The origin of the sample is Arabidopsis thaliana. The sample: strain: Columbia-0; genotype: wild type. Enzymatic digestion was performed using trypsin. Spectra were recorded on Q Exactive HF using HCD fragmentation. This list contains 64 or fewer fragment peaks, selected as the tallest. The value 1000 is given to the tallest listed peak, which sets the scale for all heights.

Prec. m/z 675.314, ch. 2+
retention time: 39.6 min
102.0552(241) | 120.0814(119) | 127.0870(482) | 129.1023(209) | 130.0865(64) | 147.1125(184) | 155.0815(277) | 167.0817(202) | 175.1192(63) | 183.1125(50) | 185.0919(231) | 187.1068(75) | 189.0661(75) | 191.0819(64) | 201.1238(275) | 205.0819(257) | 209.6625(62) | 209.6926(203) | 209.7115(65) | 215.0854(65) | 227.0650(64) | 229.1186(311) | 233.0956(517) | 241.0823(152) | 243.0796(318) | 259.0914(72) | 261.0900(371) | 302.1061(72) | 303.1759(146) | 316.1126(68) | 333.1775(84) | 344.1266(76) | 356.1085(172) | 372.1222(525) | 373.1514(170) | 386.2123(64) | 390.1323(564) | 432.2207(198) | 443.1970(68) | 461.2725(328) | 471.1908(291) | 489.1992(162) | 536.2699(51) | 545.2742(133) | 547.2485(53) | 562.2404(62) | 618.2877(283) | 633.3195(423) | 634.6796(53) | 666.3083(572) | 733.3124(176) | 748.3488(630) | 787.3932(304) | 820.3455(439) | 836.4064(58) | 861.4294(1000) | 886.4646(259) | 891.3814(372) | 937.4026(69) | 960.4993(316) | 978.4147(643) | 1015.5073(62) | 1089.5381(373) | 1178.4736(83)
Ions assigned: a1 (102.0552), y1-H2O (129.1023), y1-NH3 (130.0865), y1 (147.1125), int. EV-CO (201.1238), int. EV (229.1186), a2 (233.0956), b2-H2O (243.0796), b2 (261.0900), y3 (333.1775), b3-H2O (372.1222), b3 (390.1323), y4 (461.2725), b4-H2O (471.1908), b4 (489.1992), y10-H2O(2+) (536.2699), y10(2+) (545.2742), y6 (633.3195), p-H2O(2+) (666.3083), y7 (748.3488), y8 (861.4294), y9 (960.4993), y10 (1089.5381)
Interpretation: EMEVLDGDKGEK, 99%
PTMs: none
Chemical formula: C55H92N14O23S
Theoretical neutral mass: 1348.6180 Da
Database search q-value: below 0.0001
Residues whose order the peaks leave open: E1-M2, G7-D8, G10-E11